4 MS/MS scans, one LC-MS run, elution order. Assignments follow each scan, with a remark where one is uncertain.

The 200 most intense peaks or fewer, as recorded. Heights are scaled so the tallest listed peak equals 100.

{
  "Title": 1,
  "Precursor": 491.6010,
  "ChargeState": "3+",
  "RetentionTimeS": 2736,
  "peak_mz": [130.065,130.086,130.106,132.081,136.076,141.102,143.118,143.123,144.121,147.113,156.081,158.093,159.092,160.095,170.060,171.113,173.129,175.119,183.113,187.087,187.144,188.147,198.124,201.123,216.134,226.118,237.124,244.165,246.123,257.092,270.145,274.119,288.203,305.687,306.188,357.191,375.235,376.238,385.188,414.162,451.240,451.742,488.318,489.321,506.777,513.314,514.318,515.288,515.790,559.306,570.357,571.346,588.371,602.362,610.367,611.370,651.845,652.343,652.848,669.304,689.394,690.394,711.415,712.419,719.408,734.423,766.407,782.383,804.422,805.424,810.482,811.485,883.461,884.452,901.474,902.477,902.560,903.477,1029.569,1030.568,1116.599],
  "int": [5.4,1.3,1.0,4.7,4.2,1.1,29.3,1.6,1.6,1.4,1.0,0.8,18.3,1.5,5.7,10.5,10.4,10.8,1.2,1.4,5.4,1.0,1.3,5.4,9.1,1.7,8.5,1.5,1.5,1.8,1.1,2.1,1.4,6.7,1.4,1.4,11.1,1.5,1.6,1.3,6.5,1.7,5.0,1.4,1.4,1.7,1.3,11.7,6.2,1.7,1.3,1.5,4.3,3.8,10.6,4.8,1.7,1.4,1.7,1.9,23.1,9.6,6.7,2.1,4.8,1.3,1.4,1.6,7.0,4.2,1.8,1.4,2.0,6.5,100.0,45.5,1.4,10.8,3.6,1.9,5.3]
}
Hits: {"AVWSKPDSNLSIR": "very high, 99%"}
Calculated mass: 1471.7783 Da
Share of listed intensity explained: 77%
Bond coverage: 11 of 12
What each peak is: 901.474: y8 | 902.477: y8 13C | 143.118: a2 | 689.394: y6 | 159.092: imm. W | 515.288: y9++ | 375.235: y3 | 175.119: y1 | 903.477: y8 13C2 | 171.113: b2 | 173.129: internal LS-CO | 690.394: y6 13C | 216.134: internal SK | 804.422: y7 | 451.240: y8++ | 884.452: y8-NH3 | 515.790: y9++ 13C | 201.123: internal LS | 1116.599: y10 | 488.318: y4 | 805.424: y7 13C | 602.362: y5 | 1029.569: y9 | 274.119: internal WS | 883.461: y8-H2O | 1030.568: y9 13C | 451.742: y8++ 13C | 651.845: y11++ | 652.848: y11++ 13C2 | 144.121: a2 13C | 160.095: imm. W 13C | 246.123: internal WS-CO | 376.238: y3 13C | 288.203: y2 | 652.343: y11++ 13C | 489.321: y4 13C | 506.777: y9-NH3++ | 357.191: b3 | 198.124: internal SK-H2O | 414.162: internal PDSN | 183.113: internal LS-H2O | 158.093: y1-NH3

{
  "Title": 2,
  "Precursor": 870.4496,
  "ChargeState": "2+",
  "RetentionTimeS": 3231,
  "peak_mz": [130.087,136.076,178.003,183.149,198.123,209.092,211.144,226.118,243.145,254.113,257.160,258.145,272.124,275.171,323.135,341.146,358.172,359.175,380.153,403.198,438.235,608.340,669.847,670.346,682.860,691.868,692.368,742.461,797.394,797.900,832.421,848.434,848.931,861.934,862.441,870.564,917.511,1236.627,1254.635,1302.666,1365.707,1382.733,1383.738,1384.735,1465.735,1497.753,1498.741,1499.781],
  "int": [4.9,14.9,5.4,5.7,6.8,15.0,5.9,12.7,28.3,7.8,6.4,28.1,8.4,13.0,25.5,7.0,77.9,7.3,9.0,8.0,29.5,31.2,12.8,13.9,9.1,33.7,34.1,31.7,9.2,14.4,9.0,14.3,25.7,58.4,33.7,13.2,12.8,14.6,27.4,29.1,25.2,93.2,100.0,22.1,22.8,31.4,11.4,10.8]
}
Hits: {"NKDPLNETVVGLYQK with a sodium ion in place of a proton (+21.982 Da); the site is not settled": "low, 40%"}
What each peak is: 1383.738: y12 13C | 1382.733: y12 | 358.172: b3 | 861.934: prec-NH3++ | 692.368: y12++ 13C | 691.868: y12++ | 862.441: prec-NH3++ 13C | 1497.753: y13 | 608.340: y5 | 438.235: y3 | 1302.666: b12 | 243.145: b2 | 258.145: y2-NH3 | 1365.707: y12-NH3 | 1465.735: b13 | 1384.735: y12 13C2 | 136.076: imm. Y | 797.900: b14++ 13C | 275.171: y2 | 226.118: b2-NH3 | 797.394: b14++ | 682.860: y12-H2O++ | 359.175: b3 13C | 341.146: b3-NH3 | 257.160: y2-H2O | 211.144: internal PL | 183.149: internal PL-CO | 130.087: y1-NH3

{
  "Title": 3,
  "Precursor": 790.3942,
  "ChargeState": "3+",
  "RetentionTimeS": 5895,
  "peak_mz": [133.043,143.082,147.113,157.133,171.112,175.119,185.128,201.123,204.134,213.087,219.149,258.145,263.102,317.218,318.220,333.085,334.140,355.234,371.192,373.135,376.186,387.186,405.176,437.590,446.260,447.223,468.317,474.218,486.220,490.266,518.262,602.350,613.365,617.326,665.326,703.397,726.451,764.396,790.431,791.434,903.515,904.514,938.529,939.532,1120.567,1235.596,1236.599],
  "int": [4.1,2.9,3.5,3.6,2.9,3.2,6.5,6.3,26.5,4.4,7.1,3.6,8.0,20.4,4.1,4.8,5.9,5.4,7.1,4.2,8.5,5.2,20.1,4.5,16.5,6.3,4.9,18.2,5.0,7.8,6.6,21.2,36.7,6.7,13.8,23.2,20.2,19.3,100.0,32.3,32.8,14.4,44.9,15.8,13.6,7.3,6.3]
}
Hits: {"AAFDIFVLGAEDGC(+57.02)ISTK(+27.99)ELGK": "high, 90%"}
Calculated mass: 2368.1621 Da
Share of listed intensity explained: 53%
Bond coverage: 14 of 21
What each peak is: 903.515: y8 | 204.134: y2 | 703.397: y6 | 602.350: y5 | 317.218: y3 | 405.176: b4 | 764.396: b7 | 474.218: internal STK(+27.99)E | 446.260: y4 | 904.514: y8 13C | 665.326: b6 | 1120.567: y10 | 376.186: internal FDI | 263.102: internal FD | 490.266: a5 | 1235.596: y11 | 371.192: internal LGAE | 518.262: b5 | 201.123: internal IS | 1236.599: y11 13C | 447.223: internal AFDI | 334.140: internal AFD | 387.186: internal TK(+27.99)E | 333.085: internal DGC(+57.02) | 373.135: internal GAED | 318.220: y3 13C | 133.043: imm. C(cam) | 258.145: internal TK(+27.99) | 147.113: y1 | 171.112: internal LG | 143.082: b2

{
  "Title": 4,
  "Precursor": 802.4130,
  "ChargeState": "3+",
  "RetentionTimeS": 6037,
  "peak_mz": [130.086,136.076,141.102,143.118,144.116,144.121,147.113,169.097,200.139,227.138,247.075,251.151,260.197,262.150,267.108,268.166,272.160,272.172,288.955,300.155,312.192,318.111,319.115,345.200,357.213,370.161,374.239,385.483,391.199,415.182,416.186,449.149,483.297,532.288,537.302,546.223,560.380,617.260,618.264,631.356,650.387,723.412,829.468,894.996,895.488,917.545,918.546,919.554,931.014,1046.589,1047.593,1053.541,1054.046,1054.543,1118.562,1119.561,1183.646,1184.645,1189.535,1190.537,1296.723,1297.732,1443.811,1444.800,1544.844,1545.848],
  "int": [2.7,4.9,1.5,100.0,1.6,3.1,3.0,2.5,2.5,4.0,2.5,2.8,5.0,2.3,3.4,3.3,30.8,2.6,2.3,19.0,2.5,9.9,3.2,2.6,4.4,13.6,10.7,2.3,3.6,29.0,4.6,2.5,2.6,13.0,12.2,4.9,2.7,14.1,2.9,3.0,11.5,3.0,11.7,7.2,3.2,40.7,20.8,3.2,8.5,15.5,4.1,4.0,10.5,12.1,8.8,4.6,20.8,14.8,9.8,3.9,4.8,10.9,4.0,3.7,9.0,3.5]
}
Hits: {"(+57.02)-IEDMAMLTFLHEPAVLYNLK": "moderate, 65%", "IE(+57.02)DMAMLTFLHEPAVLYNLK": "very low, 5%"}
What each peak is (first sequence): 143.118: a1 | 917.545: y8 | 272.160: a2 | 415.182: b3 | 1183.646: y10 | 918.546: y8 13C | 300.155: b2 | 1046.589: y9 | 1184.645: y10 13C | 617.260: b5 | 537.302: y4 | 829.468: y14++ | 650.387: y5 | 374.239: y3 | 318.111: internal DMA | 1544.844: y13 | 894.996: y15++ | 260.197: y2 | 546.223: b4 | 136.076: imm. Y | 1296.723: y11 | 416.186: b3 13C | 357.213: y3-NH3 | 1047.593: y9 13C | 1443.811: y12 | 1053.541: y18++ | 391.199: internal LYN | 1545.848: y13 13C | 267.108: internal HE | 268.166: internal PAV | 919.554: y8 13C2 | 319.115: internal DMA 13C | 144.121: a1 13C | 147.113: y1 | 618.264: b5 13C | 251.151: internal LH | 130.086: y1-NH3 | 449.149: internal DMAM | 169.097: internal PA | 247.075: internal DM | 141.102: internal PA-CO

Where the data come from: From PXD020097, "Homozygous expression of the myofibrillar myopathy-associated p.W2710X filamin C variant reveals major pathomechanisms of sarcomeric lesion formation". The sample analysed here came from Mus musculus. The study examines homozygous knock-in mice carrying the myofibrillar myopathy-associated filamin C p.W2711X truncation to uncover mechanisms of sarcomeric lesion formation. Type I and type II fibers were laser-microdissected from soleus muscle of homozygous and wild-type mice and compared by label-free spectral-counting proteomics. Sample conditions: material: soleus muscle fiber sarcoplasm, laser-microdissected; extract: tryptic digest. Digestion protease: trypsin. Measured on Q Exactive.